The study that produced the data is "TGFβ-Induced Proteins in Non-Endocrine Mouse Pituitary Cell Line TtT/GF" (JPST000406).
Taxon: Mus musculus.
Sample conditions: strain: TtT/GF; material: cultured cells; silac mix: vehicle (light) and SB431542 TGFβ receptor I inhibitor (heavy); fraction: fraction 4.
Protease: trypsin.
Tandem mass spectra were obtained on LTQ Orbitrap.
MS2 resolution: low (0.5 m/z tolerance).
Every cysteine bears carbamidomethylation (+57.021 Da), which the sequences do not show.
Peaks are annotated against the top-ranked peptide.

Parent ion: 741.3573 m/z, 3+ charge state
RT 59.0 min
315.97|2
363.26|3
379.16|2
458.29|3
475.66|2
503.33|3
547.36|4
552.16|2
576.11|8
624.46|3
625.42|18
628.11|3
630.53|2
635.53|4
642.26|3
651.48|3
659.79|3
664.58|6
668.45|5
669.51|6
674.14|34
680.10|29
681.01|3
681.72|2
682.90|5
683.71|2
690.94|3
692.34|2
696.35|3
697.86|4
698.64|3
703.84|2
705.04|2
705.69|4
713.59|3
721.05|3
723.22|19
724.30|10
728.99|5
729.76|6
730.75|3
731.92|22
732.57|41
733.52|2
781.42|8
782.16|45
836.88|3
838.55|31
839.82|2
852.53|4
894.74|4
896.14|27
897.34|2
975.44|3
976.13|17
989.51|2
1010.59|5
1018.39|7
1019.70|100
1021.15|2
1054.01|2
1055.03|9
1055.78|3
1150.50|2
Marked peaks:
| m/z | ion |
|---|---|
| 1150.50 | y_10 |
| 625.42 | y_11^2 +V |
| 682.90 | y_12^2 +D |
| 732.57 | y_13^2 +V |
| 782.16 | y_14^2 +V |
| 838.55 | y_15^2 +I |
| 896.14 | y_16^2 +D |
| 976.13 | y_17^2 +C |
| 1019.70 | y_18^2 +S |
| 680.10 | y_18^3 |
| 1055.03 | y_19^2 +A |
| 723.22 | y_13-H2O^2 |
| 642.26 | b_6-H2O |
Peptide call: LASCDIVVDVGGEYNPQSHR[+6.0201] - 0.99
Intensity explained: 60%
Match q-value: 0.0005
Protein match: MYG1 exonuclease (Myg1, Q9JK81)
Residues: 84-103
Organism: Mus musculus
Measured neutral mass: 2221.050 Da